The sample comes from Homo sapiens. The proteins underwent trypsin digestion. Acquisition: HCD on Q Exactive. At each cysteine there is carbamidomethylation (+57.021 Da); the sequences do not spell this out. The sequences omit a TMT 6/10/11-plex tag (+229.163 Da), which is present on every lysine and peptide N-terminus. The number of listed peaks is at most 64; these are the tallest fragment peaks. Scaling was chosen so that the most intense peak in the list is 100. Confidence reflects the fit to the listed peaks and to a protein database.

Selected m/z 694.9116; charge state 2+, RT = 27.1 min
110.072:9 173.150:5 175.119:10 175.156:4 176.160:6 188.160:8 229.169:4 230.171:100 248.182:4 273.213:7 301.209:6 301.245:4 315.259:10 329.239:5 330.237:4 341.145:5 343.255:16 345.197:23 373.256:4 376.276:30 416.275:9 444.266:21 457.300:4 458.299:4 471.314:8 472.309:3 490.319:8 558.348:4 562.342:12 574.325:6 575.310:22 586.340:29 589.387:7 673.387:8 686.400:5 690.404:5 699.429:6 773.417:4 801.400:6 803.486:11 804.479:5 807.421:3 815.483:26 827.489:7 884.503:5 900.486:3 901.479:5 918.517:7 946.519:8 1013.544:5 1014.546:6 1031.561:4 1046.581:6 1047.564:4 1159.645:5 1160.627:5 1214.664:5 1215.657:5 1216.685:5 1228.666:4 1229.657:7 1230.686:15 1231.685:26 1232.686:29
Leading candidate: LQDLQGEK
How sure: very high
Alternatives: none
Modified residues: only the fixed ones | Explained intensity: 43% | Bond coverage: 7 of 7 | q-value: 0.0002 | Order taken from the database: none
Matched peaks: whole tag 230.171, y1 376.276, b3 586.340, b1 343.255, y3 562.342, y5 803.486, a1 315.259, b2 471.314, y6 918.517, b5 827.489, y7 1046.581, b7 iso1 1014.546, b4 699.429, y4 690.404, precursor-NH3^2+ 686.400, y6-NH3 901.479, b7 1013.544, b6 884.503, a3 558.348, y6-H2O 900.486